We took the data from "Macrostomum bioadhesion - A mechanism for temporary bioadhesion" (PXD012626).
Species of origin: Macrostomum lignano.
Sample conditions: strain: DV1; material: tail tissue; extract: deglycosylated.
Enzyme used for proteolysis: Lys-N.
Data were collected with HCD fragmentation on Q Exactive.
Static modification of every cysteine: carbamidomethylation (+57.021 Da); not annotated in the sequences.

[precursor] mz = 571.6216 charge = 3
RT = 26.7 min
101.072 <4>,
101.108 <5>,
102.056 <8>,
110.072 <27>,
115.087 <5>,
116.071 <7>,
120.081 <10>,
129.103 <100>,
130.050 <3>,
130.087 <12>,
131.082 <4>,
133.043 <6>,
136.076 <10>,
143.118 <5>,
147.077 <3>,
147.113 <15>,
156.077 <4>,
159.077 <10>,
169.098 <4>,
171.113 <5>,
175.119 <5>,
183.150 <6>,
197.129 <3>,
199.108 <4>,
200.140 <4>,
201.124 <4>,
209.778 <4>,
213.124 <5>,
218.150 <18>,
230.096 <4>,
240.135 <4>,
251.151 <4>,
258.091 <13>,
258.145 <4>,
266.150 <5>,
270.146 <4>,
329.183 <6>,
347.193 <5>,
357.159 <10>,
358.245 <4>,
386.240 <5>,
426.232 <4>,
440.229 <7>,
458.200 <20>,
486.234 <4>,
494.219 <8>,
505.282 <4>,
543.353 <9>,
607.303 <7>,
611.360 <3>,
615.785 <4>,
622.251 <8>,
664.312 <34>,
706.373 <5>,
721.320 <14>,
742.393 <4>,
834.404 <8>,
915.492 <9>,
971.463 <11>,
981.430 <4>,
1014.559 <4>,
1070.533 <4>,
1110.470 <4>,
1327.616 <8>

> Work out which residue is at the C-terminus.
Residue: lysine (K).

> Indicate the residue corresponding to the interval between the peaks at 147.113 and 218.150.
Observed difference: 71.037. Matching residue: alanine (A). Residue mass: 71.037.

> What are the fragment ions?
{"y1": 147.113, "y2": 218.150, "y3": 347.193, "y5": 622.251, "y6": 721.320, "y7": 834.404, "y8": 971.463, "y8^2": 486.234, "y9": 1070.533, "y10^2": 615.785, "y11": 1327.616, "y11^2": 664.312, "b4": 386.240, "b7": 742.393, "b8^2": 440.229, "y1-H2O": 129.103, "y1-NH3": 130.087, "y2-H2O": 200.140, "y2-NH3": 201.124, "y3-H2O": 329.183, "b2-NH3": 199.108, "b3-NH3": 270.146, "a1": 101.108, "a4": 358.245, "int. SAV-H2O": 240.135, "int. SAV": 258.145, "int. VPC": 357.159, "int. PCVH": 494.219, "int. PCVHI": 607.303, "int. PCVHIV": 706.373, "immonium E": 102.056, "immonium H": 110.072, "immonium C(cam)": 133.043}

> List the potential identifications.
* KSAVPCVHIVCDEAK (99%)